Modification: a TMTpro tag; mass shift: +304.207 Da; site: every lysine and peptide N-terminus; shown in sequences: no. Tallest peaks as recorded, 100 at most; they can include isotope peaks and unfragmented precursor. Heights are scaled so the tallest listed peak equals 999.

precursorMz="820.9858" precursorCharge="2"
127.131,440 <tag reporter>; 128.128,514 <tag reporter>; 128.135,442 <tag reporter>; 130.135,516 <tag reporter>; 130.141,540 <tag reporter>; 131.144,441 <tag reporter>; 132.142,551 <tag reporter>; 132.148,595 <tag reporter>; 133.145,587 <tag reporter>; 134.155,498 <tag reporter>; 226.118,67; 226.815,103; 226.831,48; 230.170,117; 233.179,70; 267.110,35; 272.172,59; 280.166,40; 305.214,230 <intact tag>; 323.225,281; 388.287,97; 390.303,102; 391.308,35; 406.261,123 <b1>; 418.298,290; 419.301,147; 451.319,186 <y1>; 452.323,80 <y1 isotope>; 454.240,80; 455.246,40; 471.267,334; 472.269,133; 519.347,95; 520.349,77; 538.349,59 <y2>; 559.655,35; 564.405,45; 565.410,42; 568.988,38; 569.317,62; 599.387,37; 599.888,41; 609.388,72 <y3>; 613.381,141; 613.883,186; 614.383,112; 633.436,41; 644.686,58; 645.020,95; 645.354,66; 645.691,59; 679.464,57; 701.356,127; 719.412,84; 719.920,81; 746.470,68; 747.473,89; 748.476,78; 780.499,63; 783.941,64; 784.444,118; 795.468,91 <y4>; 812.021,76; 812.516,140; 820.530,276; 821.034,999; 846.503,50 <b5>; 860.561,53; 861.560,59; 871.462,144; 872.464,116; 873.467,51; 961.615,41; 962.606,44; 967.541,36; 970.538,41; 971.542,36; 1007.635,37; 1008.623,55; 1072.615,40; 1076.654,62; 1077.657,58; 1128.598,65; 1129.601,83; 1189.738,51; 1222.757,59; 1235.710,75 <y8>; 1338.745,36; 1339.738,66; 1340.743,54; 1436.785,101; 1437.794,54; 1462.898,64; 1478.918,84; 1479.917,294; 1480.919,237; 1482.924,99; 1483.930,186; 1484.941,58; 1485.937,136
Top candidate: TPLMVWASK 0.90
PTMs: only the fixed ones | Chemical formula: C64[13C]14H127N13[15N]4O18S | Calculated mass: 1639.9617 Da | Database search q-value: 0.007

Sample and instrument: The sample originates from Bdellovibrio bacteriovorus HD100. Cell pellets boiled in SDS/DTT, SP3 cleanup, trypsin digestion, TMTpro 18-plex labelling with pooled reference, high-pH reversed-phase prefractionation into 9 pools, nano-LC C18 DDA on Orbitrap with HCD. Digestion protease: trypsin. The data come from Orbitrap Fusion Lumos.